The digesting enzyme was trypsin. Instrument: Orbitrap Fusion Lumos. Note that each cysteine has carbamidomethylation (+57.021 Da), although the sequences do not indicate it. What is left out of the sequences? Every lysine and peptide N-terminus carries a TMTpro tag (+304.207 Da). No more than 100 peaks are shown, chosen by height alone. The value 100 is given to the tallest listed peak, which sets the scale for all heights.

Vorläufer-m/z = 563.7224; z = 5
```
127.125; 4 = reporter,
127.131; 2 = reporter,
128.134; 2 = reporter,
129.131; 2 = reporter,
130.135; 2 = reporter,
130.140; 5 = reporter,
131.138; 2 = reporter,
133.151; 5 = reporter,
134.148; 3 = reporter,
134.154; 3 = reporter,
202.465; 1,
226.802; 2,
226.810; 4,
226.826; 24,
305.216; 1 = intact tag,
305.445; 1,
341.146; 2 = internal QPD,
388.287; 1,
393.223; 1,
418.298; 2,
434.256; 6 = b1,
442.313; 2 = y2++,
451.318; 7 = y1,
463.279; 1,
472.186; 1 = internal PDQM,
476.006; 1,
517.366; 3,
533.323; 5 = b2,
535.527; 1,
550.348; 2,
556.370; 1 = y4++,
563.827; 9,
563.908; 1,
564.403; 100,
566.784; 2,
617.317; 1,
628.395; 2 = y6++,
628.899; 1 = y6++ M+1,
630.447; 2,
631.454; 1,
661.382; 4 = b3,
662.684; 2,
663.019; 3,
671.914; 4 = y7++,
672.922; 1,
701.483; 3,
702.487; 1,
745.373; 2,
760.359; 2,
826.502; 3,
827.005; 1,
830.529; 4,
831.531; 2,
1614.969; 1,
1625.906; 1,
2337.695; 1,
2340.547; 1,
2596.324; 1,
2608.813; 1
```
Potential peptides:
#1 EVQPDQMINISGSLDKK (0.99)
Theoretical neutral mass: 2813.5779 Da; Precursor error: -0.8 ppm; Share of listed intensity explained: 26%; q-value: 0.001; Observed mass: 2813.576 Da; Order not fixed by the main ion series: P4-I10, G12-S13, L14-D15